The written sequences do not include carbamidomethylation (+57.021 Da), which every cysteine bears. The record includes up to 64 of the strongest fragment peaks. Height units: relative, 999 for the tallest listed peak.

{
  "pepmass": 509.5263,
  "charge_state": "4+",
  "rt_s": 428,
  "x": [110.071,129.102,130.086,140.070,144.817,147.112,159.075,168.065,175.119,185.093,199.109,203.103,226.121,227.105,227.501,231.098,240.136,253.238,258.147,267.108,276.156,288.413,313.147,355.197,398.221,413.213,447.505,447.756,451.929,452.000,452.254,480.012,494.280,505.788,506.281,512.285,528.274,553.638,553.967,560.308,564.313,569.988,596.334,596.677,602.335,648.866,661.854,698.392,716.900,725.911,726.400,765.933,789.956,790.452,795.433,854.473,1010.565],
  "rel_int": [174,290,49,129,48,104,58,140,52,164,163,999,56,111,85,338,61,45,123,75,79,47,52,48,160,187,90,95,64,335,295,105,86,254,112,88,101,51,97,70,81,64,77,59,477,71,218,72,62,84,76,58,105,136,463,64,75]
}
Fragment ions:
imm H	110.071
y1-H2O	129.102
y1-NH3	130.086
y1	147.112
internal PS	185.093
internal EP-CO	199.109
a2	203.103
internal PQ	226.121
internal EP	227.105
b2	231.098
y2-H2O	258.147
internal HE	267.108
y2	276.156
internal PEK	355.197
y7++	398.221
y3	413.213
y4-H2O	494.280
y9++	505.788
y4	512.285
y15+++	569.988
y16+++	602.335
y12++	661.854
y6	698.392
y13-H2O++	716.900
y13++	725.911
y14++	789.956
y14++ iso1	790.452
y7	795.433
y15++	854.473
y9	1010.565
Interpretation: TEPEKKPQSSKPSVVHEK
Match confidence: high, 99%
Modified residues: none
Monoisotopic mass: 2034.0746 Da
Error: +0.7 ppm
Explained intensity: 68%
Order not shown by the fragments: T1-E2, P7-S9, S10-K11, S13-V14

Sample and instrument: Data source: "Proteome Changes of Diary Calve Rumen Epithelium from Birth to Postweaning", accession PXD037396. Species: Bos taurus. Sample conditions: strain: Holstein; material: rumen epithelium. The digesting enzyme was trypsin. Instrument: Q Exactive HF, HCD.